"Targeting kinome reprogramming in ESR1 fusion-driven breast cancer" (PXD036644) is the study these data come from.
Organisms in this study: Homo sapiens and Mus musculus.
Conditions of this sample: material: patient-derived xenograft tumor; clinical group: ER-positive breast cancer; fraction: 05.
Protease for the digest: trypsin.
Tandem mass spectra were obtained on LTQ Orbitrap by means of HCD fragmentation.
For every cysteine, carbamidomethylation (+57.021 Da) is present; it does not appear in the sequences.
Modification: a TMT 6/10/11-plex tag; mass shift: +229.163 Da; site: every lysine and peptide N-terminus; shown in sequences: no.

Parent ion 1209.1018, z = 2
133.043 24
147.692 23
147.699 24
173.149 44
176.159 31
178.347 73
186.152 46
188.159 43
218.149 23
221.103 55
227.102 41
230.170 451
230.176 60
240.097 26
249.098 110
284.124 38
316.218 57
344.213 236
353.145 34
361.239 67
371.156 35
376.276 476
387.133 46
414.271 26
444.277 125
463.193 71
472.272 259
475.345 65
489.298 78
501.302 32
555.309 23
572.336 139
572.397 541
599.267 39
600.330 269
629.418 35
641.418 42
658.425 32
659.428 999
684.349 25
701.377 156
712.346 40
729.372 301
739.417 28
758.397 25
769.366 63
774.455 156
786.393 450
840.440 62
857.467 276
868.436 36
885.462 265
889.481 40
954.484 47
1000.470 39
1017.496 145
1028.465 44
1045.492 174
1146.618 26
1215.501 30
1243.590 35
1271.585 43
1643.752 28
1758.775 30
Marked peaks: 133.043 C(cam) immonium | 227.102 internal PE | 230.170 whole tag | 284.124 internal PEG | 316.218 a1+ | 344.213 b1+ | 371.156 internal PEGS | 376.276 y1+ | 387.133 internal CPE | 444.277 a2+ | 472.272 b2+ | 475.345 y2+ | 572.336 a3+ | 572.397 y3+ | 599.267 internal PEGSID | 600.330 b3+ | 641.418 y4-H2O+ | 659.428 y4+ | 701.377 a4+ | 712.346 b4-NH3+ | 729.372 b4+ | 758.397 a5+ | 769.366 b5-NH3+ | 774.455 y5+ | 786.393 b5+ | 857.467 a6+ | 868.436 b6-NH3+ | 885.462 b6+ | 889.481 y6+ | 1017.496 a7+ | 1028.465 b7-NH3+ | 1045.492 b7+ | 1146.618 y9+ | 1243.590 a9+ | 1271.585 b9+ | 1643.752 b13+ | 1758.775 b14+
Peptide matches:
1. NQQEGVCPEGSIDN(deam)SPVK (prob. 0.99)
Modified residues: deamidation on N14
Formula: C95[13C]8H167N25[15N]2O37S
Theoretical neutral mass: 2416.1946 Da
Bond coverage: 14 of 17
Protein: Serotransferrin (Tf, Q921I1)
Location: 344-361
Organism: Mus musculus
Measured neutral mass: 2416.189 Da